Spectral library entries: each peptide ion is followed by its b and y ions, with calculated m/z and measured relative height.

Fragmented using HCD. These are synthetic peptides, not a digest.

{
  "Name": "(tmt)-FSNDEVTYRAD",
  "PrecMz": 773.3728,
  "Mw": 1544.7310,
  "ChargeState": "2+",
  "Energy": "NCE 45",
  "mass": [134.045, 205.082, 361.183, 377.239, 464.271, 524.246, 578.314, 625.294, 693.341, 724.362, 822.383, 853.405, 921.452, 1022.499],
  "rel_int": [80, 60, 130, 430, 210, 140, 200, 70, 1000, 100, 670, 240, 160, 50],
  "annotation": ["y1", "y2", "y3", "b1", "b2", "y4", "b3", "y5", "b4", "y6", "b5", "y7", "b6", "b7"]
}

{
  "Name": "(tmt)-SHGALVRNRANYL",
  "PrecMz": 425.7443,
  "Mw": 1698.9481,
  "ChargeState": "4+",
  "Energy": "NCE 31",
  "mass": [132.102, 227.634, 256.145, 291.664, 295.165, 317.202, 317.529, 348.206, 407.577, 416.239, 431.256, 454.261, 461.925, 469.271, 503.283, 511.283, 523.625, 559.825, 582.320, 595.344, 623.854, 692.384, 750.389],
  "rel_int": [70, 400, 180, 100, 40, 120, 20, 50, 10, 10, 20, 70, 60, 180, 110, 20, 70, 230, 30, 260, 1000, 10, 20],
  "annotation": ["y1", "b2^2+", "b3^2+", "b4^2+", "y2", "b1", "b7^3+", "b5^2+", "b9^3+", "y11^3+", "b10^3+", "b2", "y12^3+", "b11^3+", "y8^2+", "b3", "b12^3+", "y9^2+", "b4", "y10^2+", "y11^2+", "y12^2+", "y6"]
}

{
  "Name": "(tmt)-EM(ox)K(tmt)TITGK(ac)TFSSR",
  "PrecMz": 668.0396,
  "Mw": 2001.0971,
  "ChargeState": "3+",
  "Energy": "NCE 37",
  "mass": [175.119, 262.151, 349.183, 359.213, 432.257, 482.781, 496.251, 506.248, 539.323, 589.846, 597.299, 618.357, 703.410, 748.935, 753.934, 767.405, 822.453, 824.426, 827.468, 870.984, 914.500, 925.474, 1038.558, 1139.605],
  "rel_int": [1000, 160, 140, 750, 80, 180, 230, 40, 190, 130, 220, 860, 200, 350, 160, 70, 40, 460, 50, 60, 50, 580, 320, 170],
  "annotation": ["y1", "y2", "y3", "b1", "b3^2+", "b4^2+", "y4", "b2", "b5^2+", "b6^2+", "y5", "b7^2+", "b8^2+", "y11^2+", "b9^2+", "y6", "y12^2+", "y7", "b10^2+", "b11^2+", "b12^2+", "y8", "y9", "y10"]
}

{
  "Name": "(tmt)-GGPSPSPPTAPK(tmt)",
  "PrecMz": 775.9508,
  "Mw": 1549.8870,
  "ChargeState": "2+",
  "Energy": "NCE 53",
  "mass": [287.192, 344.213, 376.276, 441.266, 473.328, 528.298, 544.366, 625.351, 645.413, 712.383, 742.466, 839.519],
  "rel_int": [760, 1000, 440, 120, 860, 470, 100, 20, 40, 130, 60, 30],
  "annotation": ["b1", "b2", "y1", "b3", "y2", "b4", "y3", "b5", "y4", "b6", "y5", "y6"]
}

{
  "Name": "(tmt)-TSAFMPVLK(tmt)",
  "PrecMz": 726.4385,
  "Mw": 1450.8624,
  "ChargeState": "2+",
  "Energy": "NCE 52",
  "mass": [331.218, 376.276, 418.250, 489.287, 489.360, 588.428, 636.355, 685.481, 767.396],
  "rel_int": [450, 390, 890, 1000, 220, 40, 520, 110, 100],
  "annotation": ["b1", "y1", "b2", "b3", "y2", "y3", "b4", "y4", "b5"]
}

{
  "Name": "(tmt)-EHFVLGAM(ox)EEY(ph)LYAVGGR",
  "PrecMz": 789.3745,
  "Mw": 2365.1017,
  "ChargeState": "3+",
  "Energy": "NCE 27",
  "mass": [175.119, 232.140, 289.162, 322.174, 359.213, 371.708, 388.230, 428.250, 456.761, 459.267, 492.279, 496.272, 554.247, 565.797, 618.768, 622.331, 630.318, 643.340, 692.286, 694.840, 727.805, 735.415, 742.409, 812.857, 816.354, 855.493, 872.896, 912.514, 954.428, 978.444, 983.551, 989.947, 1039.481, 1107.487, 1130.587, 1236.530, 1259.629, 1383.565, 1511.624],
  "rel_int": [70, 70, 1000, 310, 40, 450, 350, 210, 470, 480, 420, 140, 50, 350, 60, 450, 350, 200, 280, 430, 50, 320, 470, 160, 600, 500, 350, 150, 260, 330, 180, 180, 60, 160, 70, 130, 50, 80, 100],
  "annotation": ["y1", "y2", "y3", "b3^2+", "b1", "b4^2+", "y4", "b5^2+", "b6^2+", "y5", "b7^2+", "b2", "y9^2+", "b8^2+", "y10^2+", "y6", "b9^2+", "b3", "y11^2+", "b10^2+", "y12^2+", "y7", "b4", "y14^2+", "b11^2+", "b5", "b12^2+", "b6", "b13^2+", "y8", "b7", "b14^2+", "b15^2+", "y9", "b8", "y10", "b9", "y11", "y13"]
}

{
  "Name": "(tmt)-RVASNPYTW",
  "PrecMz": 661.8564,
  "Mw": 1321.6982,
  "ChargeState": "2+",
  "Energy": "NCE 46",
  "mass": [205.097, 306.145, 322.208, 379.230, 386.271, 427.756, 485.340, 556.377, 643.409, 757.452, 854.505],
  "rel_int": [390, 110, 110, 470, 300, 310, 40, 70, 210, 1000, 30],
  "annotation": ["y1", "y2", "b4^2+", "b5^2+", "b1", "b6^2+", "b2", "b3", "b4", "b5", "b6"]
}

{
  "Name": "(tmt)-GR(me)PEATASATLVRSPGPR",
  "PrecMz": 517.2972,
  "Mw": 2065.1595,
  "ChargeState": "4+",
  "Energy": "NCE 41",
  "mass": [175.119, 213.627, 229.158, 272.172, 287.192, 329.193, 342.206, 384.727, 426.246, 428.248, 441.269, 463.766, 491.793, 507.283, 513.278, 518.637, 527.312, 542.801, 570.828, 593.325, 599.006, 606.346, 631.357, 649.867, 656.870, 692.389, 805.436],
  "rel_int": [490, 90, 210, 140, 140, 140, 290, 130, 580, 220, 150, 250, 120, 810, 840, 220, 110, 930, 570, 1000, 360, 400, 140, 280, 480, 400, 220],
  "annotation": ["y1", "y4^2+", "b2^2+", "y2", "b1", "y3", "b4^2+", "y7^2+", "y4", "b6^2+", "y8^2+", "b7^2+", "y9^2+", "b8^2+", "y5", "b13^3+", "y10^2+", "b9^2+", "y11^2+", "b10^2+", "b16^3+", "y12^2+", "b17^3+", "b11^2+", "y13^2+", "y14^2+", "y16^2+"]
}

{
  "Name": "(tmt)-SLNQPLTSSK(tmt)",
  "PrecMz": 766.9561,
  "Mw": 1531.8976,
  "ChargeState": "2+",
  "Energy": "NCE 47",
  "mass": [317.202, 376.276, 430.286, 463.308, 544.329, 550.340, 651.387, 672.388, 764.472, 769.441, 861.524, 882.525],
  "rel_int": [1000, 260, 420, 210, 650, 230, 210, 330, 60, 40, 170, 30],
  "annotation": ["b1", "y1", "b2", "y2", "b3", "y3", "y4", "b4", "y5", "b5", "y6", "b6"]
}